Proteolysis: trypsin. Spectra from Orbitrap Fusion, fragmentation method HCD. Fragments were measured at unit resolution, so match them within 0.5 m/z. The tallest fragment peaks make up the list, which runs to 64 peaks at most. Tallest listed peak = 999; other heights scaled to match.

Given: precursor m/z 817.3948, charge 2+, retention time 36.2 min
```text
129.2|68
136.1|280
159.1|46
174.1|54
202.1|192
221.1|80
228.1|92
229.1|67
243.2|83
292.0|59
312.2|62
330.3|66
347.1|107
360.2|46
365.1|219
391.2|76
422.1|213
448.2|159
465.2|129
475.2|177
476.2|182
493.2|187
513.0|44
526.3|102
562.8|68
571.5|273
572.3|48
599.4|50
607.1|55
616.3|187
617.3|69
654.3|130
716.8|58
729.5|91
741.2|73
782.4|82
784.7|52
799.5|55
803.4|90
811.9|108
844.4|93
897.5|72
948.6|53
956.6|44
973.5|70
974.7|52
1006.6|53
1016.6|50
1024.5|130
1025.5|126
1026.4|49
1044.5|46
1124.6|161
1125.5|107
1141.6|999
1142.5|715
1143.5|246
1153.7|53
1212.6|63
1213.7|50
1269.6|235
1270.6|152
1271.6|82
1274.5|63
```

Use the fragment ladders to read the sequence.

At charge 2+, a precursor m/z of 817.3948 gives a neutral mass of 1632.775 Da.

y ladder, starting at 19.018 for water plus a proton, read from the C-terminus:
y(n) 360.2: +341.2 = a gap that this step does not resolve
y(n) 616.3: +256.1 = perhaps K/Q + K/Q
y(n) 729.5: +113.2 = L/I
y(n) 844.4: +114.9 = D
y(n) 973.5: +129.1 = E
y(n) 1044.5: +71.0 = A
y(n) 1141.6: +97.1 = P
y(n) 1212.6: +71.0 = A
y(n) 1269.6: +57.0 = G
Subtract the last y ion from the whole peptide (MH+): 364.2 = a gap that this step does not resolve

b ladder from the N-terminus, baseline proton = 1.007:
b2 202.1: +201.1 = perhaps N + S (order unknown)
b3 365.1: +163.0 = Y
b4 422.1: +57.0 = G
b5 493.2: +71.1 = A
b(n) 1274.5: +781.3 = a gap that this step does not resolve
The whole peptide (MH+ - H2O) lies 341.3 above the last b ion, matching a gap that this step does not resolve

Together the steps give {201.1}YGAPAEDL{256.1}{341.2}, with each open stretch written as its mass. Leu and Ile weigh the same, so both are written L.

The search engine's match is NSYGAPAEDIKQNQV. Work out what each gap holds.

201.1 Da is NS, whose residues add up to 201.075.
256.1 Da is KQ, whose residues add up to 256.154.
341.2 Da is NQV, whose residues add up to 341.170.
Whole peptide: calculated 1632.774 Da, measured 1632.775.

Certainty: very high, 99%
What each peak is: 1141.6 is y10, 1142.5 is y10 M+1, 136.1 is immonium Y, 571.5 is y10++, 1269.6 is y12, 365.1 is b3, 422.1 is b4, 202.1 is b2, 616.3 is y5, 493.2 is b5, 476.2 is b5-NH3, 475.2 is b5-H2O, 1124.6 is y10-NH3, 1270.6 is y12 M+1, 465.2 is a5, 347.1 is b3-H2O, 1125.5 is y10-NH3 M+1, 844.4 is y7, 228.1 is y2-H2O, 729.5 is y6, 973.5 is y8, 617.3 is y5 M+1, 1274.5 is b12, 1212.6 is y11, 716.8 is y13++, 174.1 is a2, 1213.7 is y11 M+1, 599.4 is y5-NH3, 1044.5 is y9, 360.2 is y3